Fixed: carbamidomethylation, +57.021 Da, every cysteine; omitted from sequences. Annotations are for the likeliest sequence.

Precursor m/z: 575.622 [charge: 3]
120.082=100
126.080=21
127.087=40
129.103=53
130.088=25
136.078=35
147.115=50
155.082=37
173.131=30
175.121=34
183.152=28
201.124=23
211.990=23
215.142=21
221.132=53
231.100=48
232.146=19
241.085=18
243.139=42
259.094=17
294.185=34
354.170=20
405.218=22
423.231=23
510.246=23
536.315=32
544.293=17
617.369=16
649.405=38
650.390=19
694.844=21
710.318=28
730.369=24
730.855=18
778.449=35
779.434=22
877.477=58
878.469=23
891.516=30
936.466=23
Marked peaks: 175.12: y1 | 617.37: y5 | 877.48: y7 | 120.08: Imm-F | 136.08: Imm-Y
First choice: DGGGAGGTFQPYLDTLR
Posterior probability: 60%

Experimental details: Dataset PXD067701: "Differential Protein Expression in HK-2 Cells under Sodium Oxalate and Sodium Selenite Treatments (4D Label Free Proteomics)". Sample: Homo sapiens. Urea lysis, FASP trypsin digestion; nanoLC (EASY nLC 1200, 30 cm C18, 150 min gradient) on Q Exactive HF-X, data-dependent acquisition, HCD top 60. Conditions of this sample: strain: HK-2; material: cells. Digestion protease: trypsin. For these spectra the fragmentation method was HCD.